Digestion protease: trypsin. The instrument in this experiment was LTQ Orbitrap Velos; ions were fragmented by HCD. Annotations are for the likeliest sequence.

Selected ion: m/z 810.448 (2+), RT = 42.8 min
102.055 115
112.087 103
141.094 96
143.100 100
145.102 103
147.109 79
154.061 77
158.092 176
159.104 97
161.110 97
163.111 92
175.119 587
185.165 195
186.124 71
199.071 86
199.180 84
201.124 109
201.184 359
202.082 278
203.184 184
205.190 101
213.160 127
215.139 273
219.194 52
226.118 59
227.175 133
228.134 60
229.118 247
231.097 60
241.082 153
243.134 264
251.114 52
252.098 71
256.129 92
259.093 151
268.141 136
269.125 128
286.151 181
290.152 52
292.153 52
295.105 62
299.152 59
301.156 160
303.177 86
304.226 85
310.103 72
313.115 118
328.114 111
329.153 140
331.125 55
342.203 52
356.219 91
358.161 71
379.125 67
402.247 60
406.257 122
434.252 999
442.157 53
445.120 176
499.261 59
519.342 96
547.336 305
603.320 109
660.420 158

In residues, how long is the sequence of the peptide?
11 residues in total.

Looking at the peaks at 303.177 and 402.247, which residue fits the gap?
The gap equals 99.070 and corresponds to valine (V), which has a residue mass of 99.068.

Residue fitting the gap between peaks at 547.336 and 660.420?
The gap is 113.084, which matches leucine or isoleucine (L/I), residue mass 113.084.

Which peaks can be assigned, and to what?
- 175.119: y1
- 303.177: y2
- 402.247: y3
- 603.320: y5
- 434.252: b1
- 547.336: b2
- 660.420: b3
- 158.092: y1-NH3
- 286.151: y2-NH3
- 499.261: y4-NH3
- 406.257: a1
- 519.342: a2
- 301.156: int(SNV)
- 313.115: int(ESN-H2O)
- 331.125: int(ESN)
- 342.203: int(LVE)
- 358.161: int(VEE)
- 102.055: Imm-E
- 112.087: Imm-R-NH3

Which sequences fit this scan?
- (itraq8)-EILVEESNVQR 99%

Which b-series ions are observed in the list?
b1, b2 and b3.